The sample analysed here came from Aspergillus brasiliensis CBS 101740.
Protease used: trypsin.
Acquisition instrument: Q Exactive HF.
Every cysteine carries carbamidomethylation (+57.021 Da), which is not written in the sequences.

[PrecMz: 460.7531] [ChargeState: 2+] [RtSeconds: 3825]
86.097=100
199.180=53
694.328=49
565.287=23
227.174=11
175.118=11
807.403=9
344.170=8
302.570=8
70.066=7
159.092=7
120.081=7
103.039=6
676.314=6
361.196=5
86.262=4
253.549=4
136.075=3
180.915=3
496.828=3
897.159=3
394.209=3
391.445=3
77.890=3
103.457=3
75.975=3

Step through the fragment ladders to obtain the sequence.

Converting the precursor at m/z 460.7531 (2+) to neutral mass gives 919.492 Da.

y ladder, read from the C-terminal end, beginning with water plus a proton (19.018):
y1 175.118: +156.100 = R
y2 361.196: +186.078 = W
y4 565.287: +204.091 = a mass that would fit F + G
y5 694.328: +129.041 = E
y6 807.403: +113.075 = L/I
Delta mass, final y ion to intact peptide (MH+): 113.10 = L/I

The steps fix LLE(204.091 Da)WR, where a mass stands for residues that they leave open. Any L could be I.

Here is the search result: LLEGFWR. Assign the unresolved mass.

204.091: GF, 204.090 by calculation
Total: 919.492 Da calculated, 919.492 Da from the precursor.

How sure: firm, 99%
Explained peaks: {"L/I immonium": 86.097, "F immonium": 120.081, "W immonium": 159.092, "y1": 175.118, "a2": 199.180, "b2": 227.174, "y2-NH3": 344.170, "y2": 361.196, "y4": 565.287, "y5-H2O": 676.314, "y5": 694.328, "y6": 807.403}